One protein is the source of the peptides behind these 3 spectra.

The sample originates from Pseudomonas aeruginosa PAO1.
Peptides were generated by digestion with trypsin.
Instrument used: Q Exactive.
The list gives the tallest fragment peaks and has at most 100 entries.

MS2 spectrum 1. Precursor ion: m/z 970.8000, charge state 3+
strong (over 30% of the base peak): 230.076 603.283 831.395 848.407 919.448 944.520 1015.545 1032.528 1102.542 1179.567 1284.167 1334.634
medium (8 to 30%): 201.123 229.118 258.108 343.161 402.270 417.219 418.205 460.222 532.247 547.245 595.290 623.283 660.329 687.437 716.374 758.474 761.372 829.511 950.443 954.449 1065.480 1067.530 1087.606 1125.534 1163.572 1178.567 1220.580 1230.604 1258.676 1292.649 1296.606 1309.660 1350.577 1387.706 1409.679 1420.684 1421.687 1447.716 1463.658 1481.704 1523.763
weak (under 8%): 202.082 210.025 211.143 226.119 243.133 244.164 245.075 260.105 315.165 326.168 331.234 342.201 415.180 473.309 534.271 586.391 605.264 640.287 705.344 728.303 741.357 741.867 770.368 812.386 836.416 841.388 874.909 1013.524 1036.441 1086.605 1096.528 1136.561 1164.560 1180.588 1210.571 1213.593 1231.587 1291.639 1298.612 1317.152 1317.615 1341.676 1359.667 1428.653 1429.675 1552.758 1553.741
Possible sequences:
  LSMQYPQGMDGAAILNGMLASTIENER: 0.99
Fragment assignments:
* 919.448 = y8
* 1032.528 = y9
* 1334.634 = y12
* 761.372 = y6
* 1350.577 = b13
* 1220.580 = y11
* 623.283 = b5
* 660.329 = y5
* 1447.716 = y13
* 1163.572 = y10
* 460.222 = b4
* 547.245 = y4
* 418.205 = y3
* 201.123 = b2
* 1463.658 = b14
* 595.290 = a5
* 1317.615 = y12-NH3
Likely interfering peptide: LVETYGFDGLDIDLEQSAIDLADNQR [z=3] - b3 342.201, y3 417.219, y4 532.247, y5 603.283, y7 831.395, y10 1102.542, y11 1230.604

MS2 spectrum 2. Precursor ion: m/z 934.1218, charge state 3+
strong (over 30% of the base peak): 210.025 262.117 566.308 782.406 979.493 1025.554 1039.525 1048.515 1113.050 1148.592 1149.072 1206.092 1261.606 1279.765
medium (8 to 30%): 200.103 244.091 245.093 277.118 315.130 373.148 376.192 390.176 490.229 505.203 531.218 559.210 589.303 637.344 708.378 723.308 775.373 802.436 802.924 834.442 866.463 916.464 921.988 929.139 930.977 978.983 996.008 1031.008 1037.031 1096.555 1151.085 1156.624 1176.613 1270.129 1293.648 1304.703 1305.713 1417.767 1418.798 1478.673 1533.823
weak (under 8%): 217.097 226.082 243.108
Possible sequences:
  FNQDAFSMQQADLKKDPQAAPFFR: 0.99
Fragment assignments:
* 1039.525 = y18 2+
* 1206.092 = y21 2+
* 1113.050 = y19 2+
* 262.117 = b2
* 1148.592 = y20 2+
* 1048.515 = y9
* 1261.606 = y22-NH3 2+
* 566.308 = y4
* 1176.613 = y10
* 708.378 = y6
* 996.008 = y17 2+
* 559.210 = b5-NH3
* 373.148 = b3-NH3
* 315.130 = internal QDA
* 1305.713 = y11 M+1
* 637.344 = y5
* 1304.703 = y11
* 921.988 = y16-NH3 2+
* 390.176 = b3
* 866.463 = y15 2+
* 916.464 = y8-NH3
* 1270.129 = y22 2+
* 723.308 = b6
* 1031.008 = y18-NH3 2+
* 505.203 = b4
* 245.093 = b2-NH3
* 802.436 = y14 2+
* 200.103 = internal QA
* 244.091 = internal QD
* 243.108 = internal NQ

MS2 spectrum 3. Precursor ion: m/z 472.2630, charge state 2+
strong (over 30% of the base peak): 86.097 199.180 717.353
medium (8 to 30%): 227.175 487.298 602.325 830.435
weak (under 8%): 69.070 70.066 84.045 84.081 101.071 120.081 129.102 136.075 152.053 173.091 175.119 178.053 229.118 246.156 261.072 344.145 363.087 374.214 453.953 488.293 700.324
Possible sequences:
  ILDDLQAR: 0.99
Fragment assignments:
* 86.097 = imm(L/I)
* 199.180 = a2
* 717.353 = y6
* 487.298 = y4
* 830.435 = y7
* 602.325 = y5
* 227.175 = b2
* 175.119 = y1
* 374.214 = y3
* 344.145 = internal LDD
* 246.156 = y2
* 84.045 = imm(Q-NH3)
* 229.118 = internal LD
* 700.324 = y6-NH3
* 101.071 = imm(Q)

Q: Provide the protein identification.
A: Chain-length determining protein (PA0938, Q9I520).

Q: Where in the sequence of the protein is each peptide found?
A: FNQDAFSMQQADLKKDPQAAPFFR (124-147), LSMQYPQGMDGAAILNGMLASTIENER (148-174), ILDDLQAR (177-184).

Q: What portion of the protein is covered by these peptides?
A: 59 of 442 amino acid residues (13%).